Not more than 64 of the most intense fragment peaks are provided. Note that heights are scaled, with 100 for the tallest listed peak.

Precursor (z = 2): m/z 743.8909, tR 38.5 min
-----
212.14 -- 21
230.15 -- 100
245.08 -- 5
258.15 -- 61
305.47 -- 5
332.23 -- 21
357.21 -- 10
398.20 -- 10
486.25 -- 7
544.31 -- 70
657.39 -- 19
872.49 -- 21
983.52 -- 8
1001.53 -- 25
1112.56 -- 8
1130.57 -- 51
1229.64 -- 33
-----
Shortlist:
1) [Carbamidomethyl]-SLVEESQLPDGKK, moderate
Measured neutral mass: 1485.767 Da
Marked peaks:
y3: 332.23
y5: 544.31
y6: 657.39
y8: 872.49
y9: 1001.53
y10: 1130.57
y11: 1229.64
b2: 258.15
b3: 357.21
b4: 486.25
y9-H2O: 983.52
y10-H2O: 1112.56
a2: 230.15
PDGK internal: 398.20

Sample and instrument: organism=Mus musculus. Conditions of this sample: material: soleus muscle fiber sarcoplasm, laser-microdissected; extract: tryptic digest. The digestion used trypsin. Instrument: Q Exactive.